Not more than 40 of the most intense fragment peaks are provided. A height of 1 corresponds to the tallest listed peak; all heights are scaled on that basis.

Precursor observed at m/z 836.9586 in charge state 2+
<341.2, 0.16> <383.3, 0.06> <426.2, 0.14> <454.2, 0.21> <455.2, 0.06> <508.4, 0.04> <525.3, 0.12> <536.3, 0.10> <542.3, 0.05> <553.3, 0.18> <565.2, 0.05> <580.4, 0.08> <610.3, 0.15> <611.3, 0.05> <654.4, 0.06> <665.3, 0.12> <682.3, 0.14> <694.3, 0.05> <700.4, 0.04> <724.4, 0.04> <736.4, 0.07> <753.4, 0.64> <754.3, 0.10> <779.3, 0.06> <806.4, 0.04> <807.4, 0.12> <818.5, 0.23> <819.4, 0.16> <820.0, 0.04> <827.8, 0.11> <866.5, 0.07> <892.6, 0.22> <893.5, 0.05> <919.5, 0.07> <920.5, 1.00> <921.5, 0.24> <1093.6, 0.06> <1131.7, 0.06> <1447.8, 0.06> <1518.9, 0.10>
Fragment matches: y6-NH3 = 525.3; y6 = 542.3; b6 = 580.4; b12^2+ = 610.3; b7 = 694.3; b15^2+ = 724.4; y8-NH3 = 736.4; y8 = 753.4; y8 iso1 = 754.3; b8 = 807.4; p-H2O^2+ = 827.8; y9 = 866.5; a9 = 892.6; b9 = 920.5; b9 iso1 = 921.5; y11 = 1093.6; b11 = 1131.7; b15 = 1447.8; b16 = 1518.9
Interpretation: AR(+10.01)AAAENIIPNSTGAAK(+8.01) (confident)
Modified residues: a heavy SILAC label on R2 and a heavy SILAC label on K17 | Elemental formula: C57[13C]12H119N17[15N]6O24 | Precursor error: +0.2 ppm | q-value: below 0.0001 | Neutral mass: 1671.903 Da

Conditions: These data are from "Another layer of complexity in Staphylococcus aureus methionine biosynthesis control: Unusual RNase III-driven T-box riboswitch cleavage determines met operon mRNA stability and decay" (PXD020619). The sample material stems from Staphylococcus aureus subsp. aureus str. Newman. Experimental condition: strain: Newman; material: cells; medium: chemically defined medium without methionine; treatment: methionine addition after methionine deprivation; dose: 10 mM methionine. Proteins were subjected to digestion with trypsin. MS2 resolution: low (0.5 m/z tolerance).